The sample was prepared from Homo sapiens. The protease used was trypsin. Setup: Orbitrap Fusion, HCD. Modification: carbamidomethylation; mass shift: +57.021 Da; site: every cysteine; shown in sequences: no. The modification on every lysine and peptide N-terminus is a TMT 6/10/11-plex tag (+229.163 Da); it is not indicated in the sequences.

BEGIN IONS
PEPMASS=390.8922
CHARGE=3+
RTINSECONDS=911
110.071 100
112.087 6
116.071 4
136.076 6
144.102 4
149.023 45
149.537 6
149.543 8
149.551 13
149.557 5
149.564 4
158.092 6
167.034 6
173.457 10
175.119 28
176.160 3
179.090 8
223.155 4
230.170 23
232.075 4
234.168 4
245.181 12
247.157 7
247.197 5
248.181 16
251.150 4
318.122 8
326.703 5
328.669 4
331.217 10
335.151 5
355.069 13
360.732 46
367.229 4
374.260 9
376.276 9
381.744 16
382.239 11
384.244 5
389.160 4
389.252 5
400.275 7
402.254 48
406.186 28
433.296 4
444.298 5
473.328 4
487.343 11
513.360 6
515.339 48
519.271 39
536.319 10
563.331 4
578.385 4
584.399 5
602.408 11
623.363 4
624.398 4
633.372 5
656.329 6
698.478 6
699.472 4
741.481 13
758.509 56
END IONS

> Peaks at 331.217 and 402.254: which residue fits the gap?
gap=71.037; residue=alanine (A); residue mass=71.037

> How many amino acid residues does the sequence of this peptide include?
8 residues in total.

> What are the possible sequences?
TALHLACR (0.99)

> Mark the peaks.
110.071 -> imm. H, 112.087 -> imm. R-17, 158.092 -> y1-17, 175.119 -> y1, 223.155 -> int(LH-28), 230.170 -> whole tag, 232.075 -> int(AC), 251.150 -> int(LH), 318.122 -> y2-17, 326.703 -> b4^2+, 328.669 -> y5^2+, 331.217 -> b1, 335.151 -> y2, 374.260 -> a2, 384.244 -> b2-18, 389.160 -> y3-17, 402.254 -> b2, 406.186 -> y3, 487.343 -> a3, 515.339 -> b3, 519.271 -> y4, 656.329 -> y5

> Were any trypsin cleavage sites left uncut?
There are none.